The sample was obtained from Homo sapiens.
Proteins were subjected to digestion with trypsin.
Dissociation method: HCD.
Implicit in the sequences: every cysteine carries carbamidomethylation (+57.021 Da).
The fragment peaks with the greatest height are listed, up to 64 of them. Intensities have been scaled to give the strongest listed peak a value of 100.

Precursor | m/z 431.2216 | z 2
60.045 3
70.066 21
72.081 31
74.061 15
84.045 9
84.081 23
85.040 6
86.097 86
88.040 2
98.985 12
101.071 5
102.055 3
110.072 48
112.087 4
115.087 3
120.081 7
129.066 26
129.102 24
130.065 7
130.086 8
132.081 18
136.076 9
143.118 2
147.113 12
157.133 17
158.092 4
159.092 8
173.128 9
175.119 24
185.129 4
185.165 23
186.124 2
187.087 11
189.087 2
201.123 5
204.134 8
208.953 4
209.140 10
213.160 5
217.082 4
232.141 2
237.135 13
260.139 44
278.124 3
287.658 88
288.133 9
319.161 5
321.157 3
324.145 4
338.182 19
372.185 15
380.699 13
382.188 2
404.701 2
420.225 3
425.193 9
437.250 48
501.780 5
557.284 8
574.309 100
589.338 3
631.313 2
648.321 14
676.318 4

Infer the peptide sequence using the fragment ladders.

The 2+ precursor ion, m/z 431.2216, has neutral mass 860.429 Da.

y series | from C-terminus | start H2O + H+ (19.018):
y1 175.119: +156.101 = R
y2 338.182: +163.063 = Y
y3 437.250: +99.068 = V
y4 574.309: +137.059 = H
What remains between the final y ion and the whole peptide (MH+)? 287.13 = a gap (could be M + R, or T + W, in either order)

b series (read from the N-terminus; start 1.007, a proton):
b2 288.133: +287.126 = a gap (could be M + R, or T + W, in either order)
b3 425.193: +137.060 = H
Step from the final b ion to the whole peptide (MH+ - H2O): 418.23 = a stretch of undetermined residues

So far the sequence reads <287.126>HVYR, with masses in place of the unread parts.

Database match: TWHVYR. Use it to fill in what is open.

287.126: TW, 287.127 by calculation
Whole peptide: calculated 860.429 Da, measured 860.429.

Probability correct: 0.98
Annotated peaks:
m/z 175.119: y1
m/z 338.182: y2
m/z 437.250: y3
m/z 574.309: y4
m/z 287.658: y4++
m/z 380.699: y5++
m/z 288.133: b2
m/z 425.193: b3
m/z 158.092: y1-NH3
m/z 321.157: y2-NH3
m/z 420.225: y3-NH3
m/z 557.284: y4-NH3
m/z 372.185: y5-NH3++
m/z 74.061: a1
m/z 260.139: a2
m/z 209.140: int HV-CO
m/z 237.135: int HV
m/z 324.145: int WH
m/z 72.081: immonium V
m/z 110.072: immonium H
m/z 112.087: immonium R-NH3
m/z 136.076: immonium Y
m/z 159.092: immonium W